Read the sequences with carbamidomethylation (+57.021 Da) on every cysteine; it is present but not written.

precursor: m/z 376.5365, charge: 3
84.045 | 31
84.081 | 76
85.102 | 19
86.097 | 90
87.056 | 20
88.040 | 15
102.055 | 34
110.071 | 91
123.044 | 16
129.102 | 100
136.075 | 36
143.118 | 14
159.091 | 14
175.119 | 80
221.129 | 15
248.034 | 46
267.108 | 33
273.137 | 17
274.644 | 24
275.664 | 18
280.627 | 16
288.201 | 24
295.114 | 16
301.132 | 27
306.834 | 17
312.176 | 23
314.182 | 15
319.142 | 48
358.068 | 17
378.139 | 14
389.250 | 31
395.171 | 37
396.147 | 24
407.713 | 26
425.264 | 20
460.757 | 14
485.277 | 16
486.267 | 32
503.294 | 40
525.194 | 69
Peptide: NKAPEYLHR
Match probability: 95%
Monoisotopic mass: 1126.5883 Da; Error: -0.6 ppm; Intensity explained: 41%; Precursor neutral mass: 1126.588 Da; Residues the ladder does not order: N1-A3, P4-Y6
Ions assigned: {"y_1": 175.12, "y_2": 312.18, "y_3": 425.26, "y_6 2+": 407.71, "b_3": 314.18, "a_1": 87.06, "immonium E-H2O": 84.05, "immonium K-NH3": 84.08, "immonium L/I": 86.10, "immonium E": 102.06, "immonium H": 110.07, "immonium Y": 136.08}

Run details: Species in the dataset: Homo sapiens and Mus musculus. Digested with trypsin. Measured on Q Exactive.